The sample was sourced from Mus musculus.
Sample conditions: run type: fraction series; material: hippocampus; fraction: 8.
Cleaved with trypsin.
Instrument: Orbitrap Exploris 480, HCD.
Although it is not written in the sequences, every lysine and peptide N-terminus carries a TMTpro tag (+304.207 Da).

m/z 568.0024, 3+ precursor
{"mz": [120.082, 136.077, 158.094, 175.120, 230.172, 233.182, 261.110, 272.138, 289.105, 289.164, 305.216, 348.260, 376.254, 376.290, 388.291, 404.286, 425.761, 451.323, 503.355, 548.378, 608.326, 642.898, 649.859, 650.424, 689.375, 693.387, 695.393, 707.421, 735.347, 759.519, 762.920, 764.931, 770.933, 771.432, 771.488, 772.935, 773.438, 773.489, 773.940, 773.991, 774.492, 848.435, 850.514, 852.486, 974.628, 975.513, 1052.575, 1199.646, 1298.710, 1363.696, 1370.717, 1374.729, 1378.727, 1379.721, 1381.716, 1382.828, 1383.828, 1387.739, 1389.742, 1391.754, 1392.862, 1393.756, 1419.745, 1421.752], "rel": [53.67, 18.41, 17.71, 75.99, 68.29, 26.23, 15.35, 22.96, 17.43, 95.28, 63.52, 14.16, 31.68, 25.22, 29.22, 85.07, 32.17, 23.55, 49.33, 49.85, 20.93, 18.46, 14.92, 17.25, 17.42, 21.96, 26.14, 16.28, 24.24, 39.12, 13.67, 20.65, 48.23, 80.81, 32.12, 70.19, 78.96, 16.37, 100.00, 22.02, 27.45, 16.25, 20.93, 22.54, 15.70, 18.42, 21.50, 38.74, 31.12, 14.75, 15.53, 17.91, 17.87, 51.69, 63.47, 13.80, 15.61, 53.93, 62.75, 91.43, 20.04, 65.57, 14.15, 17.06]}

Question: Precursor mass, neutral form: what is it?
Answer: The expression (m/z − 1.00728) × 3 evaluates to 1700.985 Da.

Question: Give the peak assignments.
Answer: 175.120 y1 +R, 289.164 y2 +N, 850.514 y4 +KE, 425.761 y4^2, 1052.575 y6 +SD, 1199.646 y7 +F, 1298.710 y8 +V, 649.859 y8^2, 404.286 b1 +V, 503.355 b2 +V, 650.424 b3 +F, 852.486 b5 +SD, 642.898 b6^2 +K, 707.421 b7^2 +E, 158.094 y1-NH3, 272.138 y2-NH3, 376.290 a1, 120.082 F immonium, 305.216 whole tag

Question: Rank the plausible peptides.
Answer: VVFSDKENR
Conf.: 99%
Not ruled out: none close

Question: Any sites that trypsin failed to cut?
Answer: The sequence shows 1: after K6.